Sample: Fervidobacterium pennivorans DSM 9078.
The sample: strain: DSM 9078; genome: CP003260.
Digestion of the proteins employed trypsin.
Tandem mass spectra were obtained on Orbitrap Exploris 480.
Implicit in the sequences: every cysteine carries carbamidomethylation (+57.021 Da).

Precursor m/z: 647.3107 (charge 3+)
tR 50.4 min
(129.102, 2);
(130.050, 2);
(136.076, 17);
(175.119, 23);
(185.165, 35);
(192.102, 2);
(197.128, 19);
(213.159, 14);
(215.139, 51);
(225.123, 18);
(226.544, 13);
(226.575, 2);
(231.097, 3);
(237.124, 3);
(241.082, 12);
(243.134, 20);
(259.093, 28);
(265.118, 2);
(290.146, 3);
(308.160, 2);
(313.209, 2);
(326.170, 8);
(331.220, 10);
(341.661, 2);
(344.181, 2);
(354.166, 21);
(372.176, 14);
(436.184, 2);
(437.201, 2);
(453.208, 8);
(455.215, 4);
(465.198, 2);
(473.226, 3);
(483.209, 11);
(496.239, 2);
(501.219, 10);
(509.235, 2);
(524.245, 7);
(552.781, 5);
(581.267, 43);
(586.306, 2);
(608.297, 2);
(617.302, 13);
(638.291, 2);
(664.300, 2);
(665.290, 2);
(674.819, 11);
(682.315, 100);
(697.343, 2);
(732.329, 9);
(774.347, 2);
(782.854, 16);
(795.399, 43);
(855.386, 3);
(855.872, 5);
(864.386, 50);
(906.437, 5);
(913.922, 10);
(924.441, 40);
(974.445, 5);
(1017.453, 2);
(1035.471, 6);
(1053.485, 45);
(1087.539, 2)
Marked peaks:
immonium Y 136.076
y1 175.119
a2 185.165
b2 213.159
y2-H2O 313.209
y2 331.220
y8(2+) 496.239
y9(2+) 552.781
y10-H2O(2+) 608.297
y10(2+) 617.302
y11(2+) 674.819
y12(2+) 732.329
y13-NH3(2+) 774.347
y13(2+) 782.854
y14-H2O(2+) 855.386
y14-NH3(2+) 855.872
y14(2+) 864.386
y15(2+) 913.922
y8-NH3 974.445
y9-NH3 1087.539
Possible sequences:
1. IVYTDDELGCQLSDRR	high, 99%
Mods: only the fixed ones
Chemical formula: C80H130N24O30S
Precursor mass error: -0.1 ppm
Explained intensity: 29%
Protein match: Peroxiredoxin (Ferpe_0299, H9UA97)
Location: 225-240